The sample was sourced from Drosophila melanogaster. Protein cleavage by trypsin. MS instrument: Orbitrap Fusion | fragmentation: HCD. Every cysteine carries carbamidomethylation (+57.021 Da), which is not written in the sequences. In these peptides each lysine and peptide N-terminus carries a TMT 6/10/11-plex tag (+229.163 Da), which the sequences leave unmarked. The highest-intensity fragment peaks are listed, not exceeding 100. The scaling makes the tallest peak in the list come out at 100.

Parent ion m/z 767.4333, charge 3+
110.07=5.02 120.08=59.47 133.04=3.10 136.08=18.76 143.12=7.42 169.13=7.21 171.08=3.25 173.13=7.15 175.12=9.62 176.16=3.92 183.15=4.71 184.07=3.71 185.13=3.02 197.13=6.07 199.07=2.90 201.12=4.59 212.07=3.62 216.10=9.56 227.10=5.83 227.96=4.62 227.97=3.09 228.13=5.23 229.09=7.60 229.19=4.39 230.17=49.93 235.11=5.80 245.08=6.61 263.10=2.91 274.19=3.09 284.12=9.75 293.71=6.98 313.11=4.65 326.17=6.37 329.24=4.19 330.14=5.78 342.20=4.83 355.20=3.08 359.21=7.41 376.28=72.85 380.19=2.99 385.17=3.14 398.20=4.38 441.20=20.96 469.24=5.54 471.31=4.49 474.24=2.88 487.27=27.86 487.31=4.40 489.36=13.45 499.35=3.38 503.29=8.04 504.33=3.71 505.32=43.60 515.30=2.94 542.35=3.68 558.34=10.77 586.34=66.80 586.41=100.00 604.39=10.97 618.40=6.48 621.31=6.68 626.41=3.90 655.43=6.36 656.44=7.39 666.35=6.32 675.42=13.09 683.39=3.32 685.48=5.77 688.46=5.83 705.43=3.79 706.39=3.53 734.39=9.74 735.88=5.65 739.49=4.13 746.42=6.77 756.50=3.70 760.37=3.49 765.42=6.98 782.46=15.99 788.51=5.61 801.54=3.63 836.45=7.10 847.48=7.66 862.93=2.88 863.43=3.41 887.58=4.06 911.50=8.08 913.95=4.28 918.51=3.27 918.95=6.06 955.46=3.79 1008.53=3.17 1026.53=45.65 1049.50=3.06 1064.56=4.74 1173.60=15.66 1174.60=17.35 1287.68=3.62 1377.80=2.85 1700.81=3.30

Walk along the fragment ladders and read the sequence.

Precursor m/z 767.4333, charge 3+, neutral mass 2299.278 Da.

y series read C-terminus first; origin at water plus a proton (19.018):
y1 376.28: +357.26 = K(+229.16)
y2 489.36: +113.08 = L/I
y3 586.41: +97.05 = P
y4 685.48: +99.07 = V
MH+ - last y ion: 1614.81 = an open gap

Series: b; read from: N-terminus; start: a proton (1.007):
b1 359.21: +358.20 = E with the terminal +229.16
b2 487.27: +128.06 = Q
b3 586.34: +99.07 = V
b4 683.39: +97.05 = P
b5 782.46: +99.07 = V
b6 911.50: +129.04 = E
b7 1026.53: +115.03 = D
b8 1173.60: +147.07 = F

Given the precursor mass, the b ion at 1173.60 and the y ion at 685.48 break bonds that are 442.21 apart: an open gap

Reading, N- to C-terminus: EQVPVEDF[442.21]VPLK (unresolved stretches are given as masses). Leu and Ile weigh the same, so both are written L.

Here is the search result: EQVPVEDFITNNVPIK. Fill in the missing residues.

The gap of 442.21 is ITNN, calculated 442.218.
Calculated mass 2299.283 Da; observed 2299.278 Da.

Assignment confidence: firm
Explained peaks: 586.41 y3+, 376.28 y1+, 586.34 b3+, 120.08 immonium F, 230.17 cleaved tag, 1026.53 b7+, 487.27 b2+, 441.20 int(PVED), 1174.60 b8+ 13C, 782.46 b5+, 1173.60 b8+, 489.36 y2+, 558.34 a3+, 216.10 int(TN), 911.50 b6+, 229.09 int(NN), 359.21 b1+, 169.13 int(VP-CO), 293.71 y3++, 245.08 int(ED), 326.17 int(PVE), 197.13 int(VP), 235.11 int(DF-CO), 330.14 int(TNN), 685.48 y4+, 228.13 int(QV), 683.39 b4+, 1008.53 b7-H2O+, 263.10 int(DF)